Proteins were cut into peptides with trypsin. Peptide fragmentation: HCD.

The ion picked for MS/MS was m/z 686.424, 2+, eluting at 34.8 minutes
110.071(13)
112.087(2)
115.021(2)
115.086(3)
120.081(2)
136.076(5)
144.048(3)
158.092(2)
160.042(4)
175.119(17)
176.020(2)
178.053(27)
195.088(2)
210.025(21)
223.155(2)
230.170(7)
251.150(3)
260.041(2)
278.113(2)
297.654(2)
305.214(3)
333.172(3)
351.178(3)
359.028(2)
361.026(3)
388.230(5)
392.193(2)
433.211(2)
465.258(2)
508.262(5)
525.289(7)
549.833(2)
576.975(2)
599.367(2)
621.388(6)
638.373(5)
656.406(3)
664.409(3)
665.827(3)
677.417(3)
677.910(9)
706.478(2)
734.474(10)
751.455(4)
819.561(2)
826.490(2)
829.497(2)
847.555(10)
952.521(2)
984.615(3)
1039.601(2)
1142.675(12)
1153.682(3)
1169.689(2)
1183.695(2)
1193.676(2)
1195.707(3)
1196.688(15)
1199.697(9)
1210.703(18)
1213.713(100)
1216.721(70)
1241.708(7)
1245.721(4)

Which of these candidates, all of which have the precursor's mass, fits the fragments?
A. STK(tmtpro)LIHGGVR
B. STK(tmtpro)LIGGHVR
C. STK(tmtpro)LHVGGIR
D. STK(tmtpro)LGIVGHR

A = STK(tmtpro)LIHGGVR.

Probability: 0.99
Peak annotations: 110.071 imm. H, 112.087 imm. R-NH3, 158.092 y1-NH3, 175.119 y1, 305.214 intact tag, 351.178 int. HGGV, 388.230 y4, 508.262 y5-NH3, 525.289 y5, 549.833 b8++, 599.367 b9++, 621.388 b3, 638.373 y6, 677.417 parent-H2O++, 677.910 parent-NH3++, 706.478 a4, 734.474 b4, 751.455 y7, 819.561 a5, 847.555 b5, 984.615 b6